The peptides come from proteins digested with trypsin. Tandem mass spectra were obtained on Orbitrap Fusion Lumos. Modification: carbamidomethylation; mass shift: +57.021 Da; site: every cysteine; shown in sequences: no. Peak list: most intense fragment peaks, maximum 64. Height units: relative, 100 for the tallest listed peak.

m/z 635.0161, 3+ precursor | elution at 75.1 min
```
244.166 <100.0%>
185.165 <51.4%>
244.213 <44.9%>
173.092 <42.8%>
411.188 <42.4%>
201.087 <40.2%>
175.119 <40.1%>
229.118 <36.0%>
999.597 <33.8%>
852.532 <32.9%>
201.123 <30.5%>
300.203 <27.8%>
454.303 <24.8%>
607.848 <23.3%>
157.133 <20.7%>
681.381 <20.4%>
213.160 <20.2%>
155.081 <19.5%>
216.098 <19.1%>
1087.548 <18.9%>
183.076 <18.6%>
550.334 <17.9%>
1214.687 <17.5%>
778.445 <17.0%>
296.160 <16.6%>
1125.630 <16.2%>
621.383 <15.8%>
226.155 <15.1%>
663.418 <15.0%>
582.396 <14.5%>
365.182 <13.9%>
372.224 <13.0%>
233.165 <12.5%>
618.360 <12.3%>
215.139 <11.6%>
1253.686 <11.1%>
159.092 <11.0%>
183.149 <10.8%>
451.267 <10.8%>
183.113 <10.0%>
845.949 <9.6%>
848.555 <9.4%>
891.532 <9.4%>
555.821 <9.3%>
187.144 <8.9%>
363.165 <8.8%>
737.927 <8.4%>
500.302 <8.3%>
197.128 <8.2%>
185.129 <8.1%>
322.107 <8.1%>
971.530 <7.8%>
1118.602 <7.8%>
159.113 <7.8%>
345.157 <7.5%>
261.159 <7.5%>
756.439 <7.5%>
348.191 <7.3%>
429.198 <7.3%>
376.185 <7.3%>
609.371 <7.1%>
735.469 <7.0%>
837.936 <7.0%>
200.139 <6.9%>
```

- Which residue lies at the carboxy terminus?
  K, that is, lysine.

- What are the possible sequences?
  EALDLFSQFGNVKPIPK (very strong)

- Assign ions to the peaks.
  244.17: y(2)
173.09: a(2)
411.19: b(4)-H2O
201.09: b(2)
999.60: y(9)
852.53: y(8)
454.30: y(4)
607.85: y(11)++
681.38: y(12)++
183.08: b(2)-H2O
1214.69: y(11)
296.16: b(3)-H2O
226.16: y(2)-H2O
582.40: y(5)
555.82: y(10)-NH3++
363.17: int FSQ
737.93: y(13)++
500.30: y(9)++
345.16: int FSQ-H2O
348.19: int LFS
429.20: b(4)
376.19: int DLF

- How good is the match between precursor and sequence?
  Calculated m/z: 635.0156; error: +0.7 ppm.